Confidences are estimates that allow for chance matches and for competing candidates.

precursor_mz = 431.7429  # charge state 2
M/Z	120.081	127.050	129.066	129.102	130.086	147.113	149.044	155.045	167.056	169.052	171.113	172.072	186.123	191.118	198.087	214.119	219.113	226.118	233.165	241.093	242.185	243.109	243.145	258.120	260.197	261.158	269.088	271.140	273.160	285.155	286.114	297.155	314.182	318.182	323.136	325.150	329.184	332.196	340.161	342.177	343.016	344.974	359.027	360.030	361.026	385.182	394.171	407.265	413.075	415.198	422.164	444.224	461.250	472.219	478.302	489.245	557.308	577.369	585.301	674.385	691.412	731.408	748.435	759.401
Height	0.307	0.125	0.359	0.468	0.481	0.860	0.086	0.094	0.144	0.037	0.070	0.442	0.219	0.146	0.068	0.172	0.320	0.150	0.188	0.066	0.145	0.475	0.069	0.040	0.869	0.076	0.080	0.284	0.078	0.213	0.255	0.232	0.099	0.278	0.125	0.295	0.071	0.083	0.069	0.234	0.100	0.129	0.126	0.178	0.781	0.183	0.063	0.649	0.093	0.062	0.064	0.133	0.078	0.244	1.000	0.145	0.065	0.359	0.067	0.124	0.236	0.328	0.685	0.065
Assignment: [Carbamyl]-AGNVAFLK [90%]
Molecular formula: C39H63N11O11 | Calculated mass: 861.4709 Da | Precursor mass error: +0.5 ppm | Matched intensity: 66% | Backbone bonds with an ion: 7 of 7 | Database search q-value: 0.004 | Source protein: Lactotransferrin (Ltf, P08071) | Location: 555-562 | Precursor neutral mass: 861.471 Da
Fragment ions:
120.081,imm(F)
129.102,y1-18
130.086,y1-17
147.113,y1
171.113,int(VA)
172.072,b2
186.123,int(NV-28)
191.118,int(AF-28)
214.119,int(NV)
219.113,int(AF)
233.165,int(FL-28)
242.185,y2-18
258.120,a3
260.197,y2
261.158,int(FL)
269.088,b3-17
271.140,int(GNV)
285.155,int(NVA)
286.114,b3
318.182,int(VAF)
332.196,int(AFL)
342.177,int(GNVA)
385.182,b4
407.265,y3
478.302,y4
577.369,y5
674.385,y6-17
691.412,y6
731.408,y7-17
748.435,y7

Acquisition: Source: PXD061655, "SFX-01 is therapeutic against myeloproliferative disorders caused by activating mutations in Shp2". The sample was taken from Mus musculus. The study tests whether the sulforaphane complex SFX-01 inhibits hyperactive Shp2 in a Ptpn11 D61G mouse model of Noonan syndrome. For phosphoproteomics, CD11b+ myeloid bone marrow cells from wild-type or Ptpn11 D61G heterozygous mice were treated with PBS or 10 µM SFX-01 for 2 h, and their phosphopeptides were profiled. The proteins were cleaved with trypsin. Acquisition instrument: Q Exactive.